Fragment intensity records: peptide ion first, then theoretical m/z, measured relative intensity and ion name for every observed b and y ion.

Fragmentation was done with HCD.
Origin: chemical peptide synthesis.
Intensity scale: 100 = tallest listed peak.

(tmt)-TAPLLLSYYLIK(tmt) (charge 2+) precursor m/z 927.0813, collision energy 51
(331.218, 100) [b1]; (376.276, 28) [y1]; (402.255, 78) [b2]; (489.360, 11) [y2]; (499.308, 16) [b3]; (602.444, 5) [y3]; (612.392, 50) [b4]; (725.476, 25) [b5];
(765.507, 3) [y4]; (838.560, 7) [b6]; (925.592, 4) [b7]

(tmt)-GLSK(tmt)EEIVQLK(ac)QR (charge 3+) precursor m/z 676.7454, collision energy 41
(175.119, 60) [y1]; (287.192, 32) [b1]; (303.178, 11) [y2]; (400.276, 20) [b2]; (422.786, 9) [b4(2+)]; (473.283, 18) [y3]; (487.308, 35) [b3]; (551.829, 100) [b6(2+)];
(586.367, 18) [y4]; (608.371, 64) [b7(2+)]; (657.905, 45) [b8(2+)]; (714.426, 22) [y5]; (721.935, 49) [b9(2+)]; (771.464, 5) [y10(2+)]; (778.477, 12) [b10(2+)]; (813.494, 23) [y6];
(814.980, 10) [y11(2+)]; (863.529, 2) [b11(2+)]; (871.522, 4) [y12(2+)]; (926.578, 20) [y7]; (927.559, 20) [b12(2+)]; (1055.621, 14) [y8]; (1102.651, 5) [b6]; (1184.663, 11) [y9];
(1215.735, 3) [b7]; (1314.803, 2) [b8]

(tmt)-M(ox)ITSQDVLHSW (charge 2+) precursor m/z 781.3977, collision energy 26
(205.097, 2) [y1]; (292.129, 5) [y2]; (377.206, 3) [b1]; (429.188, 47) [y3]; (490.290, 4) [b2]; (542.272, 11) [y4]; (591.337, 4) [b3]; (635.837, 80) [b9(2+)];
(641.341, 9) [y5]; (678.369, 5) [b4]; (679.353, 73) [b10(2+)]; (806.428, 6) [b5]; (921.455, 40) [b6]; (1020.523, 46) [b7]; (1072.506, 3) [y9]; (1133.607, 100) [b8];
(1270.666, 3) [b9]

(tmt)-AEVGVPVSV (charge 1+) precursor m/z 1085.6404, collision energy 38
(205.118, 2) [y2]; (301.207, 13) [b1]; (401.239, 4) [y4]; (430.250, 46) [b2]; (529.318, 23) [b3]; (586.340, 100) [b4]; (685.408, 24) [b5]; (782.461, 2) [b6];
(881.529, 1) [b7]

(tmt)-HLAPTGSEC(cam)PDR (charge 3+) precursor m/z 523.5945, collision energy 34
(175.119, 36) [y1]; (184.118, 5) [b1(2+)]; (194.103, 1) [y3(2+)]; (240.660, 14) [b2(2+)]; (276.179, 11) [b3(2+)]; (290.146, 2) [y2]; (324.705, 2) [b4(2+)]; (367.229, 100) [b1];
(387.199, 19) [y3]; (480.313, 66) [b2]; (509.717, 6) [y9(2+)]; (547.229, 26) [y4]; (551.350, 82) [b3]; (676.272, 9) [y5]; (749.451, 1) [b5]; (763.304, 12) [y6];
(806.472, 1) [b6]; (820.325, 47) [y7]; (921.373, 41) [y8]; (1018.426, 19) [y9]

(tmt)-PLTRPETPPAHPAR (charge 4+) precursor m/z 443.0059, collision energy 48
(172.108, 8) [y3(2+)]; (175.119, 100) [y1]; (240.638, 3) [y4(2+)]; (246.156, 25) [y2]; (324.682, 1) [y6(2+)]; (327.223, 1) [b1]; (343.209, 96) [y3]; (349.232, 13) [b4(2+)];
(373.209, 1) [y7(2+)]; (397.758, 3) [b5(2+)]; (440.307, 16) [b2]; (462.279, 55) [b6(2+)]; (480.268, 11) [y4]; (512.803, 24) [b7(2+)]; (541.355, 7) [b3]; (551.305, 7) [y5];
(561.329, 5) [b8(2+)]; (609.856, 8) [b9(2+)]; (648.358, 10) [y6]; (697.456, 2) [b4]; (745.410, 2) [y7]; (923.551, 2) [b6]